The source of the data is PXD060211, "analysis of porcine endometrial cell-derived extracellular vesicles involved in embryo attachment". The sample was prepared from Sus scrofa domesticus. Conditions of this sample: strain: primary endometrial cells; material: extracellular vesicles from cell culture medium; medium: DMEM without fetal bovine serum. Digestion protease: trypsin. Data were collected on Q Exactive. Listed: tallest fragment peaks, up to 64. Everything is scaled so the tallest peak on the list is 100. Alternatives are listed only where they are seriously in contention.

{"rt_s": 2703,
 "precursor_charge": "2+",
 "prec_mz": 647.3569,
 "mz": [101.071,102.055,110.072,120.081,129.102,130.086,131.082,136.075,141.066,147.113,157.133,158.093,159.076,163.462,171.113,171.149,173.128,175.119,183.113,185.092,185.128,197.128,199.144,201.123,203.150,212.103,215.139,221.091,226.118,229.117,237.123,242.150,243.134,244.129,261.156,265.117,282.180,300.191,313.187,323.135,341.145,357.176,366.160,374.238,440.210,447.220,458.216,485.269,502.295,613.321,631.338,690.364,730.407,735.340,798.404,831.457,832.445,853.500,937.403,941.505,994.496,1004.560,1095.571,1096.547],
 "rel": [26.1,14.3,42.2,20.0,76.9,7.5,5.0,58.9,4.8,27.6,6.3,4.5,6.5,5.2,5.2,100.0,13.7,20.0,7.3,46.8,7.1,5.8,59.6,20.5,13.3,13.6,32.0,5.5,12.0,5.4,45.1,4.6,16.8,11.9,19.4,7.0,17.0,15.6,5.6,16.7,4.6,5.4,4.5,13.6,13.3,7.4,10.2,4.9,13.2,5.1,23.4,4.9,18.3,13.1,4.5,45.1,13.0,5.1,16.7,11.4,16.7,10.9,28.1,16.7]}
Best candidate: VVTYTVEQLNK
ID confidence: 99%
Close rivals: nothing close
Calculated monoisotopic mass: 1292.6976 Da | Precursor error: +1.3 ppm | Intensity explained: 60% | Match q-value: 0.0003 | Observed mass: 1292.699 Da | Order taken from the database: none
Peak labels:
101.071,immonium Q
102.055,immonium E
129.102,y1-18
130.086,y1-17
136.075,immonium Y
147.113,y1
171.149,a2
173.128,internal-VT-28
183.113,internal-VT-18
199.144,b2
201.123,internal-VT
229.117,internal-VE
237.123,internal-TY-28
242.150,internal-QL
244.129,y2-17
261.156,y2
265.117,internal-TY
282.180,b3-18
300.191,b3
357.176,internal-VEQ
374.238,y3
485.269,y4-17
502.295,y4
631.338,y5
730.407,y6
831.457,y7
1095.571,y9